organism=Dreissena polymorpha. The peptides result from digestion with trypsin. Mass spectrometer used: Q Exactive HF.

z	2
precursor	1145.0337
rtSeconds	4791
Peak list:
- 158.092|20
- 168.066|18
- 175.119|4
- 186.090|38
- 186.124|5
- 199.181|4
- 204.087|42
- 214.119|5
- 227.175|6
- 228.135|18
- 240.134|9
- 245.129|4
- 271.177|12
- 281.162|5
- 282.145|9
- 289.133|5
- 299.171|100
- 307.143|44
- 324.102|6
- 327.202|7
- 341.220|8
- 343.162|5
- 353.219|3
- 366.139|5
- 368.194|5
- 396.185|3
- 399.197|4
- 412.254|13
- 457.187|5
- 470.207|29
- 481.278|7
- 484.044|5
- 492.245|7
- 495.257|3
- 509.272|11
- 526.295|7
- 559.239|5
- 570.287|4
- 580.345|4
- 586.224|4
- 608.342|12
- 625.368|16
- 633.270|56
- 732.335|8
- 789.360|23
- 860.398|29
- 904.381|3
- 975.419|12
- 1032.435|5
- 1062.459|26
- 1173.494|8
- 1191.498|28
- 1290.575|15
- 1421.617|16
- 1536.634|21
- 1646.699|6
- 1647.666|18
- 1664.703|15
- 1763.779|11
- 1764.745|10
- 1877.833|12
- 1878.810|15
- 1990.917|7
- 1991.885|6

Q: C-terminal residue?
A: Lysine (K)

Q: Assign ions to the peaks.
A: 307.143: y2 | 470.207: y3 | 633.270: y4 | 732.335: y5 | 789.360: y6 | 860.398: y7 | 975.419: y8 | 1062.459: y9 | 1191.498: y10 | 1290.575: y11 | 1421.617: y12 | 1536.634: y13 | 1664.703: y14 | 1763.779: y15 | 1877.833: y16 | 1990.917: y17 | 186.090: b2 | 299.171: b3 | 412.254: b4 | 526.295: b5 | 625.368: b6 | 289.133: y2-H2O | 1173.494: y10-H2O | 1646.699: y14-H2O | 1647.666: y14-NH3 | 281.162: b3-H2O | 282.145: b3-NH3 | 509.272: b5-NH3 | 608.342: b6-NH3 | 158.092: a2 | 271.177: a3 | 186.124: internal-NV-CO | 199.181: internal-IL-CO | 214.119: internal-NV | 227.175: internal-IL | 228.135: internal-LN | 324.102: internal-YC[Carbamidomethyl] | 327.202: internal-LNV | 341.220: internal-ILN | 343.162: internal-VQD

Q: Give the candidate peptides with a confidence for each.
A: NAILNVQDMVESDAGVYYC[Carbamidomethyl]K, very high